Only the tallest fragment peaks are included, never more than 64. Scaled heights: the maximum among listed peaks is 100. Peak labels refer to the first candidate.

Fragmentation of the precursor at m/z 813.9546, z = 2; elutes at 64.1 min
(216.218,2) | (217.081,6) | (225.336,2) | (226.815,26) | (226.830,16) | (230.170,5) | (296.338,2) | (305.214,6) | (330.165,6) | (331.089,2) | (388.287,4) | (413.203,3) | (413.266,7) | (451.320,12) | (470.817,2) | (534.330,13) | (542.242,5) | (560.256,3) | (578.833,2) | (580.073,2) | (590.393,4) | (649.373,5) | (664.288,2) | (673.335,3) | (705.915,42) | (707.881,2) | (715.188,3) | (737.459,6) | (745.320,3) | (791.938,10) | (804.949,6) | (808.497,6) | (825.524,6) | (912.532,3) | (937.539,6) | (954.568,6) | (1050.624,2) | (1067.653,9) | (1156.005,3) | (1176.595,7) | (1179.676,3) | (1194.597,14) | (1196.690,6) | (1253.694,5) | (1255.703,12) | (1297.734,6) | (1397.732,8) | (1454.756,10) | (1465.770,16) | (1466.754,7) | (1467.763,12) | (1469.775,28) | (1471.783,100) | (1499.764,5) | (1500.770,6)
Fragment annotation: 451.320 is y1, 825.524 is y4, 954.568 is y5, 1067.653 is y6, 534.330 is y6^2, 1196.690 is y7, 1297.734 is y8, 649.373 is y8^2, 705.915 is y9^2, 217.081 is b2, 330.165 is b3, 560.256 is b5, 673.335 is b6, 1176.595 is b10, 590.393 is y2-17, 737.459 is y3-17, 808.497 is y4-17, 937.539 is y5-17, 1050.624 is y6-17, 1179.676 is y7-17, 413.203 is b4-18, 542.242 is b5-18, 804.949 is prec-18^2, 305.214 is whole tag
Best candidate: TDITELEAFRK[TMTpro] 99%
Calculated mass: 1625.8949 Da
Explained intensity: 35%
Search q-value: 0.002
Measured neutral mass: 1625.895 Da

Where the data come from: The peptides result from digestion with trypsin. The instrument was Orbitrap Fusion Lumos.